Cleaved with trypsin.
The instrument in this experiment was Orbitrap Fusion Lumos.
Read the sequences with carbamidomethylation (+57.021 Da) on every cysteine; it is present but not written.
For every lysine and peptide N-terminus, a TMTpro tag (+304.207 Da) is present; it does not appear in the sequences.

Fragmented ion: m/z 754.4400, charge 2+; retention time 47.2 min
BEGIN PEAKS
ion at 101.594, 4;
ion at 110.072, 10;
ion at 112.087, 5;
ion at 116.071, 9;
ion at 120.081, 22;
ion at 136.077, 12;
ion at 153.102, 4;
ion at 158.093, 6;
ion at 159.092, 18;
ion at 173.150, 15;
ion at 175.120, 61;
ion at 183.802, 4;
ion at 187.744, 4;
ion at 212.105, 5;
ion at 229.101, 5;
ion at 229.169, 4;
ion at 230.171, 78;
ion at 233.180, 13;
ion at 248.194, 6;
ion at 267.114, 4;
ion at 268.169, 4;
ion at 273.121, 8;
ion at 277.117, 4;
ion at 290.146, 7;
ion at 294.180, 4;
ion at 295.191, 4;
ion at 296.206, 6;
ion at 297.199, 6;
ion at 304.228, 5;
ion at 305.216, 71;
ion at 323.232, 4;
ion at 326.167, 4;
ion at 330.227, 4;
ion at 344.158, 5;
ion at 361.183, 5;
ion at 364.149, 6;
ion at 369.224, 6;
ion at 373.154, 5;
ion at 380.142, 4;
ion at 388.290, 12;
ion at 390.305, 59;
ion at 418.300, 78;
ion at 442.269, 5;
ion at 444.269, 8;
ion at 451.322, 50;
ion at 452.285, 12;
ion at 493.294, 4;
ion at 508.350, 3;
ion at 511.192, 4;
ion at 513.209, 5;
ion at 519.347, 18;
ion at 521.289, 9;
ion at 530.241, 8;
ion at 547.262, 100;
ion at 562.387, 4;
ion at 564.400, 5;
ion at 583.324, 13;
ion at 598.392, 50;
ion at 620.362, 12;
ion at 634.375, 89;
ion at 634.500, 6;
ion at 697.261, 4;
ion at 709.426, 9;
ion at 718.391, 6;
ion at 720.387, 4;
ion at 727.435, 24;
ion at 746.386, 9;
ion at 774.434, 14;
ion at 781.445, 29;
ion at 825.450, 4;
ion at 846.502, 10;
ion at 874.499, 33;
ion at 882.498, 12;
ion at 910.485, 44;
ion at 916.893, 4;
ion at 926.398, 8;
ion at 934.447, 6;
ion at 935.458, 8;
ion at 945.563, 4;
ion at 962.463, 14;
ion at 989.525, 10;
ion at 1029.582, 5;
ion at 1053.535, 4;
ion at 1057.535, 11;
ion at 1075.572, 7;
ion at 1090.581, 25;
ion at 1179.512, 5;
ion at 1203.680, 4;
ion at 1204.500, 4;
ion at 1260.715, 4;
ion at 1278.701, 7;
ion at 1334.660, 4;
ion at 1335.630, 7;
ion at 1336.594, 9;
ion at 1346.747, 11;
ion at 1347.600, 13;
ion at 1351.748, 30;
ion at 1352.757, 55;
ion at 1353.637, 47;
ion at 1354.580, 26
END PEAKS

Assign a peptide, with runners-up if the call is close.
ITDFEFK (prob. 99%)

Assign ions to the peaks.
451.32 y1
598.39 y2
727.44 y3
874.50 y4
989.53 y5
1090.58 y6
418.30 b1
519.35 b2
634.38 b3
781.45 b4
910.49 b5
709.43 y3-18
390.31 a1
882.50 a5
364.15 TDF internal
120.08 immonium F
305.22 intact tag